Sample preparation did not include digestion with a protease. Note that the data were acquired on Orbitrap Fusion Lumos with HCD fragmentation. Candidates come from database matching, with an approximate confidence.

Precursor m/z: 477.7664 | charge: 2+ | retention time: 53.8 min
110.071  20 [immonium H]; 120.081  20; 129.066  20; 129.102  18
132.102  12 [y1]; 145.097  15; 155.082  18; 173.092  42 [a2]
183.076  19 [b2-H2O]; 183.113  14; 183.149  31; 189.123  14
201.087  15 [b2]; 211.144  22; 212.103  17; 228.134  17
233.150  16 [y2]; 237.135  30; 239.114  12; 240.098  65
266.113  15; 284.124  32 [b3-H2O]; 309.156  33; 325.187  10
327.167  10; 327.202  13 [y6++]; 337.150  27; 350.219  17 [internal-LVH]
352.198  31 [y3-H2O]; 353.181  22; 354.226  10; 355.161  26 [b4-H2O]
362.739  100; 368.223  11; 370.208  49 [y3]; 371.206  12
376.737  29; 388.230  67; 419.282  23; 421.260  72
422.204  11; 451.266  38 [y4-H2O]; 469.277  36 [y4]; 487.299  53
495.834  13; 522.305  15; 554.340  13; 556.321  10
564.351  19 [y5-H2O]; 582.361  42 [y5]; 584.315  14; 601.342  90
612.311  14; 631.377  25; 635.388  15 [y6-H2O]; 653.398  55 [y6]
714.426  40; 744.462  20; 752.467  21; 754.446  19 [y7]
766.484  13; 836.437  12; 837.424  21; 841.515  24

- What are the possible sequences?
  EATALVHTL
Probability: 0.99

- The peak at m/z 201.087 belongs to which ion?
  The peak at m/z 201.087 belongs to b2, i.e. the first 2 residues (EA), charge 1+.